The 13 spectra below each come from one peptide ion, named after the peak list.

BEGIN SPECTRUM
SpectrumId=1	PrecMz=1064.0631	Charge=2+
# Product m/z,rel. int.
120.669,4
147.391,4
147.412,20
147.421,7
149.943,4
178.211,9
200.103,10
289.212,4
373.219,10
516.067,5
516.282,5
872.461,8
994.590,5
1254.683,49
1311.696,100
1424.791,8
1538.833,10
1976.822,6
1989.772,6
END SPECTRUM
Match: AQLFENLGPATLTANNVPTR
Assignment confidence: 0.90
Bonds covered: 7 of 19
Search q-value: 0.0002
Identified fragments: y3 at 373.219, y8 at 872.461, y12 at 1254.683, y13 at 1311.696, y14 at 1424.791, y15 at 1538.833, b2 at 200.103

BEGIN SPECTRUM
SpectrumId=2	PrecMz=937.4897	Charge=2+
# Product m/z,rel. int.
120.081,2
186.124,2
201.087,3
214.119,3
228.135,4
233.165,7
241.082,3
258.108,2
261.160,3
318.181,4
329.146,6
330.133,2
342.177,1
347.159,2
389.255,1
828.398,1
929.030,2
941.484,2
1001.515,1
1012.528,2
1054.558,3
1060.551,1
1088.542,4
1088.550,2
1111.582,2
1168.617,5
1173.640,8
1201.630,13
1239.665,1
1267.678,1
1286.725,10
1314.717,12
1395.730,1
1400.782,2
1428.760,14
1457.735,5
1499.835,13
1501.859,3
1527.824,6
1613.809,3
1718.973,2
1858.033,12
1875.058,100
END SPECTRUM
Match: FIGVGQNRESIINVQEA
Assignment confidence: 0.99
Bonds covered: 9 of 16
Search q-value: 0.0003
Identified fragments: y3 at 347.159, y13 at 1457.735, y15 at 1613.809, b2 at 261.160, b3 at 318.181, b9 at 1001.515, b10 at 1088.550, b11 at 1201.630, b12 at 1314.717, b13 at 1428.760, b14 at 1527.824, y2-18 at 201.087, y3-18 at 329.146, y3-17 at 330.133, a2 at 233.165, a10 at 1060.551, a11 at 1173.640, a12 at 1286.725, a14 at 1499.835, int. GVG at 214.119, int. NVQ at 342.177, imm. F at 120.081

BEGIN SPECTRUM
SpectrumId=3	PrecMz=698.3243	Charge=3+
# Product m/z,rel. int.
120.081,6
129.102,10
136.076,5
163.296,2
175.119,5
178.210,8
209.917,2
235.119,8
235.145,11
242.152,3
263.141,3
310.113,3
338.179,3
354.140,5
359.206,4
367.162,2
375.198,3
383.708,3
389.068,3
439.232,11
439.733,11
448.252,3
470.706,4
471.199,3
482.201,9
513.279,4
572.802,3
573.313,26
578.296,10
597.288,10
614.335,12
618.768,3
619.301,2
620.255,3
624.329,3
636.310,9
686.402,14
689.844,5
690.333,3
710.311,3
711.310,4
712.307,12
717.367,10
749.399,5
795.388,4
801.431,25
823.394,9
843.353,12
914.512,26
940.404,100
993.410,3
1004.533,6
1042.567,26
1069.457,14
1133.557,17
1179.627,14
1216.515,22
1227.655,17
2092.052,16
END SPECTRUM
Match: DGTKPHLQFEPMDQMYR
Assignment confidence: 0.99
Bonds covered: 11 of 16
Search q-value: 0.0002
Identified fragments: y1 at 175.119, y2 at 338.179, y3(2+) at 235.119, y4 at 597.288, y5 at 712.307, y6 at 843.353, y7 at 940.404, y7(2+) at 470.706, y8 at 1069.457, y9 at 1216.515, b6 at 636.310, b7 at 749.399, b7(2+) at 375.198, b8(2+) at 439.232, imm. F at 120.081, imm. Y at 136.076, b8(2+) iso1 at 439.733

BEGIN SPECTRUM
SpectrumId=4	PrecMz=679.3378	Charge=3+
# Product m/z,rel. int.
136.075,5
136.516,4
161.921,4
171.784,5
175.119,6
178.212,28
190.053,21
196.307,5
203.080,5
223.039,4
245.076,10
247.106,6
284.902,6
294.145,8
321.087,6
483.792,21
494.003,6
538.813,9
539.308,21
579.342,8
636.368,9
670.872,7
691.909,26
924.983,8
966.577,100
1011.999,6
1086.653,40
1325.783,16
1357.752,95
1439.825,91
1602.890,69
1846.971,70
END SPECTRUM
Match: [Acetyl]-M[Oxidation]DEYGGPAAPPRPPKPAAR
Assignment confidence: 0.90
Bonds covered: 8 of 18
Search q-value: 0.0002
Identified fragments: y1 at 175.119, y10 at 1086.653, y11(2+) at 579.342, y13 at 1325.783, y14(2+) at 691.909, y15 at 1439.825, y16 at 1602.890, y18 at 1846.971, b1 at 190.053, int. DE at 245.076, imm. Y at 136.075

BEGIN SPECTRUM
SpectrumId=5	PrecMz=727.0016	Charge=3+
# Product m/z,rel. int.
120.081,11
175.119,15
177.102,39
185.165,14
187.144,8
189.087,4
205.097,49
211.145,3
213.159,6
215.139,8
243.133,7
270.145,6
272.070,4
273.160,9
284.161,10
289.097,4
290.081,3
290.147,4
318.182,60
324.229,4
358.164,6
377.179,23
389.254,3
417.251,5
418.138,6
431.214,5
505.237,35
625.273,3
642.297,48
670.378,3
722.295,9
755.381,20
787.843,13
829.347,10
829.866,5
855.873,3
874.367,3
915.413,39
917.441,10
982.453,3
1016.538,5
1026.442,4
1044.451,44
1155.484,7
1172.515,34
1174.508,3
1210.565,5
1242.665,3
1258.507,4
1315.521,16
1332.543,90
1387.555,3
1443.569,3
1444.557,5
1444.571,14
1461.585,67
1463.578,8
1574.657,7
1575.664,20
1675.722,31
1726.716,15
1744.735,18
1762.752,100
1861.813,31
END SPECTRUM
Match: GFLVSTLEC[Carbamidomethyl]QEC[Carbamidomethyl]LHQSDR
Assignment confidence: 0.99
Bonds covered: 16 of 17
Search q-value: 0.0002
Identified fragments: y1 at 175.119, y2 at 290.147, y3 at 377.179, y4 at 505.237, y5 at 642.297, y6 at 755.381, y7 at 915.413, y8 at 1044.451, y9 at 1172.515, y10 at 1332.543, y11 at 1461.585, y12 at 1574.657, y12(2+) at 787.843, y13 at 1675.722, y14 at 1762.752, y15 at 1861.813, b2 at 205.097, b3 at 318.182, b4 at 417.251, y5-17 at 625.273, y8-18 at 1026.442, y9-17 at 1155.484, y10-17 at 1315.521, y11-18 at 1443.569, y11-17 at 1444.557, y11-18(2+) at 722.295, y14-18 at 1744.735, a2 at 177.102, a4 at 389.254, int. LV-28 at 185.165, int. TL-28 at 187.144, int. ST at 189.087, int. LV at 213.159, int. TL at 215.139, int. LE at 243.133, int. EC[Carbamidomethyl]-18 at 272.070, int. C[Carbamidomethyl]Q at 289.097, int. EC[Carbamidomethyl] at 290.081, int. EC[Carbamidomethyl]Q at 418.138, int. STLE at 431.214, imm. F at 120.081

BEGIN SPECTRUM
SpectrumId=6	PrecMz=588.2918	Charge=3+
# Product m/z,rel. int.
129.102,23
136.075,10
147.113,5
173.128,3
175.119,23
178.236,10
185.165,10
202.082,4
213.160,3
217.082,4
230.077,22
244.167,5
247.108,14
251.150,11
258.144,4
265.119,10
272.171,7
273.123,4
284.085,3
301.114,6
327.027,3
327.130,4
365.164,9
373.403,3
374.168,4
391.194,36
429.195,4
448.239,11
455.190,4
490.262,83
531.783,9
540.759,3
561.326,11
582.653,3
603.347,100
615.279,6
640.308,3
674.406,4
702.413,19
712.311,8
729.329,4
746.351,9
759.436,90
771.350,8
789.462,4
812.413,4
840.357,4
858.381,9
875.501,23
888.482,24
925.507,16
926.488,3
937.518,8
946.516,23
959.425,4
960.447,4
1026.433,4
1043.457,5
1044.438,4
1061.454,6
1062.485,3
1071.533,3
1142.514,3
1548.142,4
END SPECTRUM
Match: EYKPDNQEGVIVTDR
Assignment confidence: 0.99
Bonds covered: 8 of 14
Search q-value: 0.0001
Identified fragments: y1 at 175.119, y3 at 391.194, y4 at 490.262, y5 at 603.347, y6 at 702.413, y7 at 759.436, y8 at 888.482, b6(2+) at 374.168, b9 at 1061.454, y2-17 at 273.123, b5-18 at 615.279, b6-18 at 729.329, b6-18(2+) at 365.164, b7-18(2+) at 429.195, b9-17 at 1044.438, b10-18 at 1142.514, a2 at 265.119, int. VI-28 at 185.165, int. DN-28 at 202.082, int. VI at 213.160, int. TD at 217.082, int. DN at 230.077, int. PDN at 327.130, int. PDNQ at 455.190, imm. Y at 136.075

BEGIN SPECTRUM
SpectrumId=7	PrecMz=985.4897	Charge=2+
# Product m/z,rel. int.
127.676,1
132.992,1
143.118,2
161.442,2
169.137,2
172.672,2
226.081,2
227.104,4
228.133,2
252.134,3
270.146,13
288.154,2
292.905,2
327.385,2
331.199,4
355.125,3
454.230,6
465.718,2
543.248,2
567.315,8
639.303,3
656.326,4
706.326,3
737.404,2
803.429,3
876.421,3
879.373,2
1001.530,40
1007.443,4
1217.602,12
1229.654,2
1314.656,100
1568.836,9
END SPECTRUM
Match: GLEENLPPLMGIQSC[Carbamidomethyl]PSK
Assignment confidence: 0.90
Bonds covered: 6 of 17
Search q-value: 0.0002
Identified fragments: y3 at 331.199, y6 at 706.326, y8 at 876.421, y11 at 1217.602, y12 at 1314.656, b5 at 543.248, b6 at 656.326, b6-17 at 639.303, a2 at 143.118, int. NL at 228.133, int. ENLP at 454.230

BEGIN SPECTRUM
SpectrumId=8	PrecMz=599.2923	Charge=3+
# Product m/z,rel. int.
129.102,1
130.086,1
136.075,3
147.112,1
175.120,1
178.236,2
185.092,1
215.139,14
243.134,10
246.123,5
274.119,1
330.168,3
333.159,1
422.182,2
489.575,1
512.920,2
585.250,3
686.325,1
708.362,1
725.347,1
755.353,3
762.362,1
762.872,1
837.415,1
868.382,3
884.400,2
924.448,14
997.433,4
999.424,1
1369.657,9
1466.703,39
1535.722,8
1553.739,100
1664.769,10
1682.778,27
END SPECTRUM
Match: LESPTLRDEGLYSC[Carbamidomethyl]R
Assignment confidence: 0.99
Bonds covered: 10 of 14
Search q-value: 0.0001
Identified fragments: y1 at 175.120, y3 at 422.182, y4 at 585.250, y6 at 755.353, y7 at 884.400, y8 at 999.424, y11 at 1369.657, y12 at 1466.703, y12(3+) at 489.575, y13 at 1553.739, y14 at 1682.778, b2 at 243.134, b3 at 330.168, y12-17(2+) at 725.347, y13-18 at 1535.722, y14-18 at 1664.769, a2 at 215.139, int. SP at 185.092, imm. Y at 136.075

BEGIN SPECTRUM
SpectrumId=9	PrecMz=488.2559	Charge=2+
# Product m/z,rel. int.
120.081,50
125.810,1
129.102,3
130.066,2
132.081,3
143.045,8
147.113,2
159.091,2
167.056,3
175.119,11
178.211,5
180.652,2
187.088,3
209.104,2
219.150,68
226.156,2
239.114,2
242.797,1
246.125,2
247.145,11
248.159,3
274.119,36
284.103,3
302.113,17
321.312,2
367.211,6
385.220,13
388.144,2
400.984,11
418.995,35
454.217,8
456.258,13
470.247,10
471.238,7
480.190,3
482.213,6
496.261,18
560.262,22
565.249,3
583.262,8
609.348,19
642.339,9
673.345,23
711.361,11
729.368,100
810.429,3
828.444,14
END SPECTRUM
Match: FVSWAHTK
Assignment confidence: 0.99
Bonds covered: 7 of 7
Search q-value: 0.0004
Identified fragments: y1 at 147.113, y2 at 248.159, y3 at 385.220, y4 at 456.258, y5 at 642.339, y6 at 729.368, y7 at 828.444, b2 at 247.145, y1-18 at 129.102, y3-18 at 367.211, y6-18 at 711.361, y7-18 at 810.429, a2 at 219.150, int. AH at 209.104, int. HT at 239.114, int. SW-28 at 246.125, int. SW at 274.119, int. SWAH at 482.213, imm. F at 120.081, imm. W at 159.091

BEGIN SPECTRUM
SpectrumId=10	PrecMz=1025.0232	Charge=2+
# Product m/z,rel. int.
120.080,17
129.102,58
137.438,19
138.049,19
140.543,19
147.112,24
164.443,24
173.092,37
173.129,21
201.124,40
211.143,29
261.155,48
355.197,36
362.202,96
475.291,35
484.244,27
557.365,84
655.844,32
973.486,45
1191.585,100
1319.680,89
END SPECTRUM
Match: SLTAEEVKDVIMEEITNK
Assignment confidence: 0.90
Bonds covered: 8 of 17
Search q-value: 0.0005
Identified fragments: y1 at 147.112, y2 at 261.155, y3 at 362.202, y4 at 475.291, y10 at 1191.585, y11 at 1319.680, b2 at 201.124, b9 at 973.486, y1-18 at 129.102, b4-18 at 355.197, b5-18 at 484.244, a2 at 173.129, int. TA at 173.092

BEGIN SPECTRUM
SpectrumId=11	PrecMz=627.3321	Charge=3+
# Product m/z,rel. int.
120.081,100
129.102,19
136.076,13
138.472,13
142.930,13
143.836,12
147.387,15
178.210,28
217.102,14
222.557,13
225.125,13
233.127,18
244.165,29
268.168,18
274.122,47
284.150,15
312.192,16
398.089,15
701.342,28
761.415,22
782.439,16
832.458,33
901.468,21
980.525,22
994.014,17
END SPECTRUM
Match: KLSDEQLSFAFEQLPK
Assignment confidence: 0.90
Bonds covered: 5 of 15
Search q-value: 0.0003
Identified fragments: y2 at 244.165, y6 at 761.415, y7 at 832.458, b6 at 701.342, b8 at 901.468, y1-18 at 129.102, b3-17 at 312.192, imm. F at 120.081

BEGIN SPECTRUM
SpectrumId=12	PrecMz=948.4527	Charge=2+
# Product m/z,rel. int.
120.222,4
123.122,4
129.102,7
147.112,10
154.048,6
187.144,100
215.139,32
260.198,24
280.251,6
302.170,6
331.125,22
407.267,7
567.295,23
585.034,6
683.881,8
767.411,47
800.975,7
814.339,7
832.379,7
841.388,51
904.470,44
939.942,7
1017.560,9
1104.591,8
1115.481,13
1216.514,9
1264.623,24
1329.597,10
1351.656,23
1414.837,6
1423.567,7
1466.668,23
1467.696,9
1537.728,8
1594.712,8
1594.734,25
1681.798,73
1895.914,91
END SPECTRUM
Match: TISGADSC[Carbamidomethyl]SLHSIC[Carbamidomethyl]FIK
Assignment confidence: 0.99
Bonds covered: 15 of 16
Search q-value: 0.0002
Identified fragments: y1 at 147.112, y2 at 260.198, y3 at 407.267, y4 at 567.295, y6 at 767.411, y7 at 904.470, y8 at 1017.560, y9 at 1104.591, y10 at 1264.623, y11 at 1351.656, y12 at 1466.668, y13 at 1537.728, y14 at 1594.734, y15 at 1681.798, y15(2+) at 841.388, b2 at 215.139, b3 at 302.170, b12 at 1216.514, b13 at 1329.597, y1-18 at 129.102, y15-18(2+) at 832.379, a2 at 187.144, precursor-17(2+) at 939.942, int. SGAD at 331.125

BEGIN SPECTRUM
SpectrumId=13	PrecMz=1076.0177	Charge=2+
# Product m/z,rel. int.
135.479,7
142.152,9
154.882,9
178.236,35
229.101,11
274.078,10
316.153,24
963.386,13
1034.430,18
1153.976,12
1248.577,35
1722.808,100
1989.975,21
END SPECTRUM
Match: SDLIPMFVTLAEDDQDSVR
Assignment confidence: 0.90
Bonds covered: 5 of 18
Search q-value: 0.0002
Identified fragments: y8 at 963.386, y9 at 1034.430, y11 at 1248.577, y15 at 1722.808, b3 at 316.153, int. PM at 229.101

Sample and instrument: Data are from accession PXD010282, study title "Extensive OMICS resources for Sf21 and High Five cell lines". The study covers Spodoptera frugiperda and Trichoplusia ni. Digestion of the proteins employed trypsin. The peak lists were processed by MaxQuant, which moves fragments of known charge to their 1+ m/z.